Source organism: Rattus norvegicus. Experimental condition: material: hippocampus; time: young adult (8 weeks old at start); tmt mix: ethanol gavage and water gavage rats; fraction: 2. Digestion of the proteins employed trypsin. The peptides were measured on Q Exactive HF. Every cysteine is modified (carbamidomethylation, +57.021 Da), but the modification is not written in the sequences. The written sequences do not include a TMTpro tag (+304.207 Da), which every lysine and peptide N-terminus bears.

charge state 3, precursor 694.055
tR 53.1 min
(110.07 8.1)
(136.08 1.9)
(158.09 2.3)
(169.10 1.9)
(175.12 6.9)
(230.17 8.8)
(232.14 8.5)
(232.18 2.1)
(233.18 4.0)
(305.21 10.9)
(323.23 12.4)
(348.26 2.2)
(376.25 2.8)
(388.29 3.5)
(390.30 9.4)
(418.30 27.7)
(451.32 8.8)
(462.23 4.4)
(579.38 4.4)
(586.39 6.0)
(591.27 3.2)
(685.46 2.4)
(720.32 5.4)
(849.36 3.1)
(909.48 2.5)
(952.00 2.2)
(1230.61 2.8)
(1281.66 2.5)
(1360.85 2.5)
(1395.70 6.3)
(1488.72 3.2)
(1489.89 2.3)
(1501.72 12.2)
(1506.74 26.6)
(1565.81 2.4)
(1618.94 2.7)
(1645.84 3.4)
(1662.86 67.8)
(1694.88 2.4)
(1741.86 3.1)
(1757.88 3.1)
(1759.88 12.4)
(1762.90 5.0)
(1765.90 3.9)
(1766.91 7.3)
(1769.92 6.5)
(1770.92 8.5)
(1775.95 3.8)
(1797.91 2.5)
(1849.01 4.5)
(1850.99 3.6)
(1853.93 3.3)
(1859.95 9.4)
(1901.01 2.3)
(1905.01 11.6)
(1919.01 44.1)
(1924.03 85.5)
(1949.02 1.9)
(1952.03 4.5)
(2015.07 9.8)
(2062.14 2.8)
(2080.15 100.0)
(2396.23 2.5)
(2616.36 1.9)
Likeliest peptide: LPAVNKEEETEGR
Probability: 99%
Modified residues: only the fixed ones | Molecular formula: C77[13C]14H152N20[15N]4O30 | Matched intensity: 45% | Backbone bonds with an ion: 11 of 12 | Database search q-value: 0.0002 | Protein's organism: Rattus norvegicus | Measured neutral mass: 2079.143 Da | Stretches of unproven order: T10-E11
Peak assignments:
mz,ion
175.12,y1
232.14,y2
462.23,y4
591.27,y5
720.32,y6
849.36,y7
1281.66,y8
1395.70,y9
1565.81,y11
1662.86,y12
418.30,b1
586.39,b3
685.46,b4
1360.85,b7
1489.89,b8
1618.94,b9
1849.01,b11
158.09,y1-NH3
1645.84,y12-NH3
390.30,a1
2080.15,parent
305.21,whole tag